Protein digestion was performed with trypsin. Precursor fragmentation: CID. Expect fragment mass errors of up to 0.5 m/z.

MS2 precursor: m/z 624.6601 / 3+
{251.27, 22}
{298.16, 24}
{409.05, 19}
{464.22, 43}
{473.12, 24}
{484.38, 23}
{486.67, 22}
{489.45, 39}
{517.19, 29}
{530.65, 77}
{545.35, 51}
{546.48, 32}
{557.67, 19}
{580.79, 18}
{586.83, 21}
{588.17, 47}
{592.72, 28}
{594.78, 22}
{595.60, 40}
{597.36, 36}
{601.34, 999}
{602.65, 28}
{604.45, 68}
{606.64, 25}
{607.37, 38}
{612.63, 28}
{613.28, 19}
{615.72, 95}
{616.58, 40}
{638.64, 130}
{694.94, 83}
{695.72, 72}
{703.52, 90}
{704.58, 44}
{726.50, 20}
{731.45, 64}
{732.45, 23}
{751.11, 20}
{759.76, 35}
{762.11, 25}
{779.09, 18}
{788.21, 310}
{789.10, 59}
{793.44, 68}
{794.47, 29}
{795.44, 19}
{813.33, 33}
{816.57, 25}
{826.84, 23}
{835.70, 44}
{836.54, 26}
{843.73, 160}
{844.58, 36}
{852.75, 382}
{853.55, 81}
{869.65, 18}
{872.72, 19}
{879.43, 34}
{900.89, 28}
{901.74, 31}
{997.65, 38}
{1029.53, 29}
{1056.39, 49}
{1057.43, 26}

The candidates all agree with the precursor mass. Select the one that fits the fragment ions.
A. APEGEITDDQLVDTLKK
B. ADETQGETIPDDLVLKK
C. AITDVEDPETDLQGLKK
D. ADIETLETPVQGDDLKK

A fits best.

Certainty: high, 99%
Peak labels: 489.45 y(4)+ | 604.45 y(5)+ | 703.52 y(6)+ | 816.57 y(7)+ | 638.64 y(11)++ | 694.94 y(12)++ | 788.21 y(14)++ | 852.75 y(15)++ | 601.34 y(16)+++ | 298.16 b(3)+ | 484.38 b(5)+ | 597.36 b(6)+ | 813.33 b(8)+ | 1056.39 b(10)+ | 843.73 y(15)-H2O++ | 704.58 y(6)+ 13C | 1057.43 b(10)+ 13C